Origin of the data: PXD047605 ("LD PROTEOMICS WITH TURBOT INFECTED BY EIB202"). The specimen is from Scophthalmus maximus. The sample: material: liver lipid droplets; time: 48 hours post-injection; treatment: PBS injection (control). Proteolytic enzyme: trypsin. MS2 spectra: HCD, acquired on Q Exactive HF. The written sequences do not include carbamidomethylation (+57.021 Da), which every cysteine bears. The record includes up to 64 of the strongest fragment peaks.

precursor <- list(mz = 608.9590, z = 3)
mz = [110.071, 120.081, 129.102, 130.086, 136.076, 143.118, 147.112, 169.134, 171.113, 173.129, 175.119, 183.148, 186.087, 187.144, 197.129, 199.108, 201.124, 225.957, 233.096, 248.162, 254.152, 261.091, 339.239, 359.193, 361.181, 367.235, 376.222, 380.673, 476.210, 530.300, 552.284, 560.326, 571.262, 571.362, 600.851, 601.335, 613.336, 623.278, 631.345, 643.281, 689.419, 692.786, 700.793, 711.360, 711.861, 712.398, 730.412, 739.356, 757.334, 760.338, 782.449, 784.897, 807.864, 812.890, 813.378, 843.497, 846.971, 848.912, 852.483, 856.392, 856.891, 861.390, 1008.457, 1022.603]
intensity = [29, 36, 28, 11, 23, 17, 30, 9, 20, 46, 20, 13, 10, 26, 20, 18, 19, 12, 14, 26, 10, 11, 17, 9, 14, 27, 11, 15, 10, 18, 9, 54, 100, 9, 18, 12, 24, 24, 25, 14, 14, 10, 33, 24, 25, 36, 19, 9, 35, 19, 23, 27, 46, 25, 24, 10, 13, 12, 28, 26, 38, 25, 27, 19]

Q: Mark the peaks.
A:
* 175.119 = y(1)
* 361.181 = y(3)
* 476.210 = y(4)
* 623.278 = y(5)
* 760.338 = y(6)
* 380.673 = y(6)++
* 861.390 = y(7)
* 1008.457 = y(8)
* 643.281 = y(10)++
* 700.793 = y(11)++
* 757.334 = y(12)++
* 807.864 = y(13)++
* 856.392 = y(14)++
* 571.262 = y(14)+++
* 183.148 = a(2)
* 110.071 = immonium H
* 120.081 = immonium F
* 136.076 = immonium Y
* 856.891 = y(14)++ iso1

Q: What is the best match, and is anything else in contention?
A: IPTLDNYFTHFDGER
Estimated confidence: almost certain, 99%
Other contenders: nothing close